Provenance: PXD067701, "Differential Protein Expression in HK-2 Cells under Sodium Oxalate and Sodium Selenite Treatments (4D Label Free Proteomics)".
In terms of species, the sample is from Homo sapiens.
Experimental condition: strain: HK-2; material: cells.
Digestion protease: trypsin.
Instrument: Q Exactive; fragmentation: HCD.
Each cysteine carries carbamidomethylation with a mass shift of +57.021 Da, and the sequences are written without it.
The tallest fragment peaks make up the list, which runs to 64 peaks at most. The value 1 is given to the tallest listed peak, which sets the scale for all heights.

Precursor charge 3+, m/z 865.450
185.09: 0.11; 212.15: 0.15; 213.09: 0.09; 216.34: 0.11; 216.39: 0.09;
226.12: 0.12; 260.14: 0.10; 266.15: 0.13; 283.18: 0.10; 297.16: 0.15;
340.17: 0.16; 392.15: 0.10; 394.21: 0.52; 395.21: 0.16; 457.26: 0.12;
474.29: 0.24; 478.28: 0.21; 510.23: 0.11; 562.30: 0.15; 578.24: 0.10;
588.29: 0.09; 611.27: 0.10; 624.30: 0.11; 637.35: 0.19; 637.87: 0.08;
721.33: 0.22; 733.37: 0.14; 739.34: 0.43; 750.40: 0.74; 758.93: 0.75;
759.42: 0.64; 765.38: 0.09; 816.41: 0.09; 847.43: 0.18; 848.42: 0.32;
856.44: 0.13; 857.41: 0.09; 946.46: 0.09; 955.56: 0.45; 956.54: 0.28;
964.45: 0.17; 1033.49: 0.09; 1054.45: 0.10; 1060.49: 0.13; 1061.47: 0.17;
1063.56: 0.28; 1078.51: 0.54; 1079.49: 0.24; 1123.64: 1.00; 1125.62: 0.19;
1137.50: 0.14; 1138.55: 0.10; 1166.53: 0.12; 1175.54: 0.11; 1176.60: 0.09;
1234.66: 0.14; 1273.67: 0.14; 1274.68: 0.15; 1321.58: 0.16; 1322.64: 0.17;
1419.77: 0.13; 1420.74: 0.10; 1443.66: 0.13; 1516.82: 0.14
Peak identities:
ion	m/z
y8	955.56
y8²⁺	478.28
y10 +PA	1123.64
y13 +PAQ	1419.77
y14 +P	1516.82
y14²⁺	758.93
b2 +DP	213.09
b5 +PAE	510.23
b6 +T	611.27
b7 +Q	739.34
b9 +PQ	964.45
b10 +N	1078.51
b11 +P	1175.54
y11-NH3	1234.66
y14-NH3²⁺	750.40
b7-H2O	721.33
b10-H2O	1060.49
b10-NH3	1061.47
a2	185.09
internal-PPA	266.15
internal-PAQ	297.16
internal-PQN	340.17
internal-PPAQ	394.21
internal-PPAQPA	562.30
internal-PPAETQ	624.30
Proposed peptide: DPPAETQPQNPPAQPAPNAWQVIK - probable
Theoretical neutral mass: 2593.2925 Da
Explained intensity: 54%
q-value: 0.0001
Protein match: Putative lipid scramblase CLPTM1 (CLPTM1, O96005)
Residues: 34-57
Neutral mass: 2593.328 Da